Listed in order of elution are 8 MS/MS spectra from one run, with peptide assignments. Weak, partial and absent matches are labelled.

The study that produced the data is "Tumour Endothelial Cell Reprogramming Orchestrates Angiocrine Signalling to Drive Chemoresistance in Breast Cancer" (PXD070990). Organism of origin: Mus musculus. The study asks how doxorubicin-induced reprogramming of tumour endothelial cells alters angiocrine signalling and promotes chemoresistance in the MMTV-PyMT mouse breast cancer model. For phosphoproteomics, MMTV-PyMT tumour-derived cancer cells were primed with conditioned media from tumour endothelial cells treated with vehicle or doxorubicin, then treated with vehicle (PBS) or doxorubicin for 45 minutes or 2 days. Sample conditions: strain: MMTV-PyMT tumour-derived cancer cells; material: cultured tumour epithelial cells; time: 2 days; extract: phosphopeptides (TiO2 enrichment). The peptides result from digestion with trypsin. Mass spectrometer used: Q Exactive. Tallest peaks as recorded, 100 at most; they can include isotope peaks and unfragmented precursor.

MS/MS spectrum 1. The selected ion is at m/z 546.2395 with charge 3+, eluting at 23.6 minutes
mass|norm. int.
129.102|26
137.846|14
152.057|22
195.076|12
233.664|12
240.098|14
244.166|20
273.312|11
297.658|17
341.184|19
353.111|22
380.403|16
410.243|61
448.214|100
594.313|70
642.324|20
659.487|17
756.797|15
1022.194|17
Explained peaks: 410.243 y4-H3PO4; 129.102 y1-H2O; 244.166 y2; 642.324 b5
What it could be:
1. KQQQEPTC[+57.0215]EPS[+79.9663]PK - 0.90
Mass error: +0.2 ppm | Backbone bonds with an ion: 2 of 12 | From protein: High mobility group protein HMGI-C (Hmga2, P52927) | Precursor neutral mass: 1635.697 Da

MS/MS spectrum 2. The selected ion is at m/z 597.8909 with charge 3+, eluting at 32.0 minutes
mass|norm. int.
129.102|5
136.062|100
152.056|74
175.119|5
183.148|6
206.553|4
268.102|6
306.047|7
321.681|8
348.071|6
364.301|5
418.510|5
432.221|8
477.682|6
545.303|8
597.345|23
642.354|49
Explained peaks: 642.354 y5; 321.681 y5++; 432.221 y3; 545.303 y4; 175.119 y1
What it could be:
1. S[+79.9663]RDS[+79.9663]GDENEPIQER - 0.90
Mass error: -0.1 ppm | Backbone bonds with an ion: 4 of 13 | Precursor neutral mass: 1790.651 Da

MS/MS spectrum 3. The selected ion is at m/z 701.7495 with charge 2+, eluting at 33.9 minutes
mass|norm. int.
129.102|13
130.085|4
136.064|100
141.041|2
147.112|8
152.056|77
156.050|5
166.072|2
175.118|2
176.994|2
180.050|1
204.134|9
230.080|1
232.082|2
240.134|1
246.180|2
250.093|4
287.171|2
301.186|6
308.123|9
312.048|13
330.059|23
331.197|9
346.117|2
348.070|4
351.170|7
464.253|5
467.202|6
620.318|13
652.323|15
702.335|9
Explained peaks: 129.102 y1-H2O; 204.134 y2; 308.123 b3; 147.112 y1; 351.170 y3; 464.253 y4; 130.085 y1-NH3; 287.171 y3-CH4SO
What it could be:
1. SGYM[+15.9949]S[+79.9663]DSDLM[+15.9949]GK - 0.55
2. SGYM[+15.9949]SDS[+79.9663]DLM[+15.9949]GK - 0.35
The doubt is over which residue is modified.
From protein: Neuron navigator 1 (Nav1, Q8CH77) | Precursor neutral mass: 1401.484 Da

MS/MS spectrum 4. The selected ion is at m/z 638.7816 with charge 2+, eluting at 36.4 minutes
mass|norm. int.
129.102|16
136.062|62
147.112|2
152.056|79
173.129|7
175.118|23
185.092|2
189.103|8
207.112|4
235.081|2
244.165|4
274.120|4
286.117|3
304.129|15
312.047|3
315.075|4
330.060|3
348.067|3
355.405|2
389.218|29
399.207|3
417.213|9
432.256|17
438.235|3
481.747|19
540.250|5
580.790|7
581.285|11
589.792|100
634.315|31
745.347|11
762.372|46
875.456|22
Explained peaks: 589.792 parent-H3PO4++; 762.372 y6; 634.315 y5; 175.118 y1; 875.456 y7; 481.747 y8++; 432.256 y3; 304.129 b3-H3PO4; 745.347 y6-NH3; 417.213 b4-H3PO4; 315.075 b2; 438.235 y7++
What it could be:
1. S[+79.9663]FSLQSDKER - 0.99
Mass error: -0.8 ppm | Backbone bonds with an ion: 6 of 9 | From protein: Neurobeachin like 1 (Nbeal1, E9PYP2) | Precursor neutral mass: 1275.549 Da

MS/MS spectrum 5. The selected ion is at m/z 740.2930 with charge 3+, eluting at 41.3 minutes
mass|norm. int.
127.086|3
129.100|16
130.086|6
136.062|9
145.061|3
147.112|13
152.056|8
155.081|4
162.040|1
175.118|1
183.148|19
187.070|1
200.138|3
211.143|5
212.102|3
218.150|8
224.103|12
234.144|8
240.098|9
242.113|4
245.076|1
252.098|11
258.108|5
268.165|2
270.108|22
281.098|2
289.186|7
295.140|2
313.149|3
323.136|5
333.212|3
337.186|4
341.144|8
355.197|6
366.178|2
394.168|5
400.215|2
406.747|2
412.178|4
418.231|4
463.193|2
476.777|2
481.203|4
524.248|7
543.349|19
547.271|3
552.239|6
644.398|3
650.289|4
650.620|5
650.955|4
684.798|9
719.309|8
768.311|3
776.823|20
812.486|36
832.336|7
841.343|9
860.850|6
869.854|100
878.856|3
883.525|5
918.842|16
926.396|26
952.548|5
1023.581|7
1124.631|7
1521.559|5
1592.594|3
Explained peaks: 869.854 y15-H3PO4++; 926.396 y16-H3PO4++; 270.108 b3; 776.823 y13-H3PO4++; 183.148 internal PL-CO; 918.842 y15++; 147.112 y1; 252.098 b3-H2O; 841.343 y14-H3PO4++; 684.798 y11++; 719.309 y12-H3PO4++; 218.150 y2; 289.186 y3; 130.086 y1-NH3; 211.143 internal PL; 242.113 a3; 155.081 internal GP; 418.231 y4; 127.086 internal GP-CO; 547.271 y5; 200.138 y2-H2O; 145.061 a2; 268.165 internal GPL; 400.215 y4-H2O; 245.076 internal ED; 187.070 internal GE
What it could be:
1. DGPLGEDS[+79.9663]ERYDEEEEAAK - 0.99
Mass error: -0.7 ppm | Backbone bonds with an ion: 8 of 18 | From protein: Glycogen [starch] synthase, muscle (Gys1, Q9Z1E4) | Precursor neutral mass: 2217.857 Da

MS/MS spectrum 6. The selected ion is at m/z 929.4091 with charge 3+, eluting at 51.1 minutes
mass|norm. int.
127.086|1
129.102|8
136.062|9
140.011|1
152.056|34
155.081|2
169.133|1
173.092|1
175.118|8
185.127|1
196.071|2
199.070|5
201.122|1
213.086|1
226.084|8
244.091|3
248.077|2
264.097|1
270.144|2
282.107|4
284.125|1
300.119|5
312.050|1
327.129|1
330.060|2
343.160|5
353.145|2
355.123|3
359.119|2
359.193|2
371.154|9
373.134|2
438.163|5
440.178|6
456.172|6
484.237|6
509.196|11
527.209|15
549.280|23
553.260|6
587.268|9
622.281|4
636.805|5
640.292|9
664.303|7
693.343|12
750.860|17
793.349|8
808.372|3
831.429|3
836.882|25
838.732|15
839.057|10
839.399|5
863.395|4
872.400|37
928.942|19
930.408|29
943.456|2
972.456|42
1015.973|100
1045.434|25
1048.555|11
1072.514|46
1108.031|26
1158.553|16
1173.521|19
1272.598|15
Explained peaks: 1015.973 y18++; 1072.514 y19++; 972.456 y17++; 872.400 y15++; 1108.031 y20++; 836.882 y14++; 1045.434 y8; 549.280 y4; 1173.521 y9; 750.860 y12++; 1158.553 y21++; 1272.598 y10; 693.343 y11++; 587.268 y9++; 175.118 y1; 793.349 y6; 664.303 y5; 636.805 y10++; 863.395 y15-H2O++; 808.372 y13++; 244.091 b3-H3PO4; 373.134 b4-H3PO4; 155.081 internal TA-H2O; 359.119 internal AGDD; 359.193 internal ALSS; 201.122 internal LS; 185.127 internal AL; 173.092 internal TA
What it could be:
1. SS[+79.9663]SETALSSLAGDDIVKDHEDTC[+57.0215]IR - 0.50
2. SSS[+79.9663]ETALSSLAGDDIVKDHEDTC[+57.0215]IR - 0.30
3. S[+79.9663]SSETALSSLAGDDIVKDHEDTC[+57.0215]IR - 0.20
The doubt is over which residue is modified.
From protein: Cerebellar degeneration-related protein 2 (Cdr2, P97817) | Precursor neutral mass: 2785.205 Da

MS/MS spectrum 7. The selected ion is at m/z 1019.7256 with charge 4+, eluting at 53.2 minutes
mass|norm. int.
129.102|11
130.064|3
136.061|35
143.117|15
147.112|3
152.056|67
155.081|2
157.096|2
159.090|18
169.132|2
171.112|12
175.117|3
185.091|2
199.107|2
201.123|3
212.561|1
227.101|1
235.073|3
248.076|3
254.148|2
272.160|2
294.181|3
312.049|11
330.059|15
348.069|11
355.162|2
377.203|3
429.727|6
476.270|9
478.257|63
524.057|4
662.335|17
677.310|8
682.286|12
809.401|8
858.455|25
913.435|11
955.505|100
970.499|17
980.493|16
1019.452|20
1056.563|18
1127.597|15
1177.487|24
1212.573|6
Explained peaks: 955.505 y9; 478.257 y9++; 858.455 y8; 1177.487 b11-H2O; 1056.563 y10; 159.090 immonium W; 662.335 y6; 980.493 y19++; 143.117 a2; 1127.597 y11; 682.286 b12-H2O++; 171.112 b2; 913.435 b9-H3PO4; 129.102 y1-H2O; 476.270 y4; 429.727 y8++; 1212.573 y23++; 377.203 y3; 147.112 y1; 201.123 internal VT; 235.073 internal SM[+15.9949]; 294.181 internal PPV; 254.148 b3-H2O; 185.091 internal PS; 199.107 internal TP; 272.160 b3; 157.096 internal GV; 227.101 internal EP
What it could be:
1. AVTSAEERS[+79.9663]PSWISASM[+15.9949]TEPLEHAEGVATPPVGEVTEK - 0.65
2. AVTS[+79.9663]AEERSPSWISASM[+15.9949]TEPLEHAEGVATPPVGEVTEK - 0.15
3. other - 0.20
The doubt is over which residue is modified.
Precursor neutral mass: 4074.873 Da

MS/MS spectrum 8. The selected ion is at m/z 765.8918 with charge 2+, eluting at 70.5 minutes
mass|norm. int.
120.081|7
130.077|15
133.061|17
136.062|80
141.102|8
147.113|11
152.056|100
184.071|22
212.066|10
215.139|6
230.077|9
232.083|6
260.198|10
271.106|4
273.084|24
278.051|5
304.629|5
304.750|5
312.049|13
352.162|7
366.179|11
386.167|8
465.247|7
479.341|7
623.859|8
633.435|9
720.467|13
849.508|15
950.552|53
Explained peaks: 950.552 y8; 849.508 y7; 720.467 y6; 147.113 y1; 260.198 y2; 633.435 y5; 623.859 y12-H3PO4++; 120.081 immonium F
What it could be:
1. VSS[+79.9663]GGLTESLFILK - 0.75
2. VS[+79.9663]SGGLTESLFILK - 0.20
The doubt is over which residue is modified.
Precursor neutral mass: 1529.769 Da